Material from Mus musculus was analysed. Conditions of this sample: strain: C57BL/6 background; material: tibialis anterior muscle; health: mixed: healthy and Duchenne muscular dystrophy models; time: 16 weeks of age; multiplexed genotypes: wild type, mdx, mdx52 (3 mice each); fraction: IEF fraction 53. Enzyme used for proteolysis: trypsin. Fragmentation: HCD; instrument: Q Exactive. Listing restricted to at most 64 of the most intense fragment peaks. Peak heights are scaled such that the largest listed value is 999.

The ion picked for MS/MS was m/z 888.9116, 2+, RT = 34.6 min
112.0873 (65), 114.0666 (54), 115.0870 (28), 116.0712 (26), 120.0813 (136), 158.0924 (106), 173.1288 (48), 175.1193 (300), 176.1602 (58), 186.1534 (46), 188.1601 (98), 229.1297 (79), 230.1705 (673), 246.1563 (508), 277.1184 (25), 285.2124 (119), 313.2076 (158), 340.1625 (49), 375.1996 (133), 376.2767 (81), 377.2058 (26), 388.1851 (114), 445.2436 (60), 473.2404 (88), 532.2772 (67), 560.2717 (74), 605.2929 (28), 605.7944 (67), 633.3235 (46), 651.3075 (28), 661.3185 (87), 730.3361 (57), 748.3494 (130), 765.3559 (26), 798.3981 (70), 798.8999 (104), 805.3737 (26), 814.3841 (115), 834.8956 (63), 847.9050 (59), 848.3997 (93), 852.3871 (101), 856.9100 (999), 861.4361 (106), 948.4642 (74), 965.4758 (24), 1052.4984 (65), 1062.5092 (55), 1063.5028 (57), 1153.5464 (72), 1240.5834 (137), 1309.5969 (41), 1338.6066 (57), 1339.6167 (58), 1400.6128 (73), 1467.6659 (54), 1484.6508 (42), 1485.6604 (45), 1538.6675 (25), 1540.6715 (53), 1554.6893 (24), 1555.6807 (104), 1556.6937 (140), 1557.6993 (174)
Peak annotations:
175.1193: y1
246.1563: y2
375.1996: y3
651.3075: y5
765.3559: y6
852.3871: y7
965.4758: y8
1052.4984: y9
1153.5464: y10
1240.5834: y11
1400.6128: y12
377.2058: b1
158.0924: y1-NH3
229.1297: y2-NH3
473.2404: b2-CH4SO
560.2717: b3-CH4SO
661.3185: b4-CH4SO
748.3494: b5-CH4SO
861.4361: b6-CH4SO
948.4642: b7-CH4SO
1062.5092: b8-CH4SO
1467.6659: b11-CH4SO
856.9100: parent-CH4SO^2
112.0873: immonium R-NH3
120.0813: immonium F
230.1705: intact tag
Leading candidate: [+229.1629]-M[+15.9949]C[+57.0215]STSISNFEEAR
Certainty: 0.99
Runners-up: none found
Calculated mass: 1775.8021 Da; Precursor error: +3.7 ppm; Share of listed intensity explained: 62%; Bonds covered: 11 of 12; Protein match: Protein GUCD1 (Gucd1, Q8BZI6); Residues: 211-223